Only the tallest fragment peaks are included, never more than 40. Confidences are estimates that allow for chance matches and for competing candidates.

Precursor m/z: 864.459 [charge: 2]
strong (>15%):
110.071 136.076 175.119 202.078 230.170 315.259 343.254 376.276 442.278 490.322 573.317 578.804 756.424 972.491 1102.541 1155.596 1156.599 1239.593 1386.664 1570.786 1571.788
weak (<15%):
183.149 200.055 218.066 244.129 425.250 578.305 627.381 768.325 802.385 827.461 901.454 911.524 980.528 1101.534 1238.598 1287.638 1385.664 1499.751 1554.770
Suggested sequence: (tmt)-IFHEAVNDMPLGR
Probability: 99%
Alternatives: nothing close
Modifications: a TMT 6/10/11-plex tag on the N-terminus; Chemical formula: C74[13C]4H123N20[15N]O21S; Share of listed intensity explained: 57%; Order taken from the database: N7-D8, P10-G12
Annotated peaks:
mz,ion
175.119,y1
442.278,y4
573.317,y5
802.385,y7
901.454,y8
972.491,y9
1101.534,y10
1238.598,y11
1385.664,y12
343.254,b1
490.322,b2
627.381,b3
756.424,b4
827.461,b5
1155.596,b8
578.305,b8++
425.250,y4-NH3
315.259,a1
110.071,H immonium
230.170,intact tag
1156.599,b8 13C

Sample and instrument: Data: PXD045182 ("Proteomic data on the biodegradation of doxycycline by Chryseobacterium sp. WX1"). The origin of the sample is Chryseobacterium sp. P567. Sample details: strain: WX1; material: cells; time: 24 h; medium: doxycycline degradation medium. The proteins underwent trypsin digestion. Precursors were fragmented using HCD; instrument: Orbitrap Exploris 480.